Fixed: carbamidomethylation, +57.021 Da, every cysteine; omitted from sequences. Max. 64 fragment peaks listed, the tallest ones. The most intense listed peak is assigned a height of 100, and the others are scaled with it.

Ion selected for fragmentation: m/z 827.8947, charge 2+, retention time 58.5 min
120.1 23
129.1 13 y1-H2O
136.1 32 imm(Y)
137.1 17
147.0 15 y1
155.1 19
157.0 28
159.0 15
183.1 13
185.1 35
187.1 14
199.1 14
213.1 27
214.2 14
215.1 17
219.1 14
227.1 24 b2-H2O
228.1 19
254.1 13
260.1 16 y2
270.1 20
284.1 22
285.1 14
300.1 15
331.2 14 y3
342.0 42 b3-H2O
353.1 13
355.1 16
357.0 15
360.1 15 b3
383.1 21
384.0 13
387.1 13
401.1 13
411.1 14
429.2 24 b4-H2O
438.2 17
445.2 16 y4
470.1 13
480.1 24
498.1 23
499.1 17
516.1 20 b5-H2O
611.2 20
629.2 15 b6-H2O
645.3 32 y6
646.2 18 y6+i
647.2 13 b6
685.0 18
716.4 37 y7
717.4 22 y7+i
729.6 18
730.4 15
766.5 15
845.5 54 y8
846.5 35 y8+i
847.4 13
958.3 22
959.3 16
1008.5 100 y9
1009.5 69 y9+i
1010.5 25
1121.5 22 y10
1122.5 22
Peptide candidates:
1. EDDSSLYEASLNALK (near certain, 99%)
Monoisotopic mass: 1653.7734 Da
Error: +0.9 ppm
Bonds covered: 10 of 14
Measured neutral mass: 1653.775 Da
Residues whose order the peaks leave open: E1-D3, S10-L11

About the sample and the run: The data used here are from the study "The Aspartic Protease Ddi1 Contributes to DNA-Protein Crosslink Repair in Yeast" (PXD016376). Species sampled: Saccharomyces cerevisiae. Sample details: material: chromatin fraction. Proteins were digested with trypsin. The measurements used Orbitrap Fusion as the mass spectrometer and HCD for fragmentation. Expect fragment mass errors of up to 0.5 m/z.